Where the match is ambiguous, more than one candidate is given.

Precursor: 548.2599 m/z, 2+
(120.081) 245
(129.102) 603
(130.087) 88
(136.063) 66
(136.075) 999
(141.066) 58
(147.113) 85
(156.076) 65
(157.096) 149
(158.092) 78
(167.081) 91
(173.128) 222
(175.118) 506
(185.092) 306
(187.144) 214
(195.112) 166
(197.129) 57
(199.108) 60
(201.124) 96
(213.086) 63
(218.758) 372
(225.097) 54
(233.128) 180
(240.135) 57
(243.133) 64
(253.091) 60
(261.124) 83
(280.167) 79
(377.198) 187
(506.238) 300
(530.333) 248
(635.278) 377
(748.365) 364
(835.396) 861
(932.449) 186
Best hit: YPSLEEMAR - 99%
Modified residues: none
Molecular formula: C47H74N12O16S
Error: -1.3 ppm
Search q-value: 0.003
Measured neutral mass: 1094.505 Da
Order taken from the database: M7-A8
Ions assigned: 175.118 y1; 377.198 y3; 506.238 y4; 635.278 y5; 748.365 y6; 835.396 y7; 932.449 y8; 261.124 b2; 158.092 y1-NH3; 233.128 a2; 157.096 PS-CO internal; 167.081 PS-H2O internal; 173.128 SL-CO internal; 185.092 PS internal; 201.124 SL internal; 243.133 LE internal; 136.075 imm. Y

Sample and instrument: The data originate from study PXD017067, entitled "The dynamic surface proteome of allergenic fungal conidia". The sample: organism: Aspergillus fumigatus; strain: CEA17; genotype: wild type. Digestion protease: trypsin. For these measurements the instrument was Q Exactive and fragmentation was done by HCD.